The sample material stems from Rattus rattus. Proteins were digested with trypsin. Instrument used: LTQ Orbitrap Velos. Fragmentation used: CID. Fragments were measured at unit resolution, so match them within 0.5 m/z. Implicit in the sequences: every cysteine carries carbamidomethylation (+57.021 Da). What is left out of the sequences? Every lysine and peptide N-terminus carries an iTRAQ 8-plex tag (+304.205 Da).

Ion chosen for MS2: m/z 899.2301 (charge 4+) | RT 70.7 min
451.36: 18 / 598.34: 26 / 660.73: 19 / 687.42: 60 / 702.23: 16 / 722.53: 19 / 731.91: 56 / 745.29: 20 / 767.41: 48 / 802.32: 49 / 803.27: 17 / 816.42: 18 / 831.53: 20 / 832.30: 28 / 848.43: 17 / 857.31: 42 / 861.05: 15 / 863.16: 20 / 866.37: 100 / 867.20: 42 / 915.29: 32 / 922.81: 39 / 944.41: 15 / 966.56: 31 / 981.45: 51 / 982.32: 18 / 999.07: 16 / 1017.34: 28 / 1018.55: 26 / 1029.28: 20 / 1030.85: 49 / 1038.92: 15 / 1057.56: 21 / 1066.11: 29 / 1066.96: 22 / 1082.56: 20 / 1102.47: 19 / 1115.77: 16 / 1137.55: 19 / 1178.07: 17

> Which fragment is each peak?
866.37 [b16-H2O(2+) or y13(2+)]; 731.91 [b13(2+)]; 981.45 [b18(2+)]; 802.32 [y4]; 1030.85 [y16(2+)]; 767.41 [b14(2+)]; 922.81 [b17-H2O(2+) or y14(2+)]; 915.29 [y5]; 966.56 [y15(2+)]; 832.30 [b15(2+)]; 1017.34 [b8]; 598.34 [y2]; 1057.56 [y17-H2O(2+)]; 745.29 [y3]; 1082.56 [b20(2+)]; 1102.47 [y18(2+)]; 1137.55 [y19(2+)]; 451.36 [y1]; 702.23 [b5]; 1115.77 [y7]; 1038.92 [b19(2+)]

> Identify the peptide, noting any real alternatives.
1. TGPAATTLSDTAAAESLVDSSEVTVIGFFK | secure